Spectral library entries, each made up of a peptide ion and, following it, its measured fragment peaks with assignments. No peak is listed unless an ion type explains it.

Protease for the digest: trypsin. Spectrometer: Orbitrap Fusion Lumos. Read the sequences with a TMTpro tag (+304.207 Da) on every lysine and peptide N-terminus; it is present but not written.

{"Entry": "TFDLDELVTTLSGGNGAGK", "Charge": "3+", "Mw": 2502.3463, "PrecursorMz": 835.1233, "moz": [229.117, 245.077, 305.214, 451.318, 508.340, 553.333, 579.377, 636.396, 668.355, 750.439, 781.439, 807.462, 847.458, 864.484, 896.463, 933.500, 934.491, 951.517, 997.519, 1025.508, 1064.607, 1138.593, 1237.654], "y": [33, 117, 55, 203, 291, 61, 119, 199, 270, 39, 196, 96, 44, 251, 275, 63, 90, 271, 45, 1000, 42, 465, 157], "ann": ["internal-DL", "internal-DE", "tag ion", "y1", "y2", "b2", "y3", "y4", "b3", "y5", "b4", "y6", "y7-NH3", "y7", "b5", "y8-H2O", "y8-NH3", "y8", "a6", "b6", "y9", "b7", "b8"]}
Assignment confidence: 99%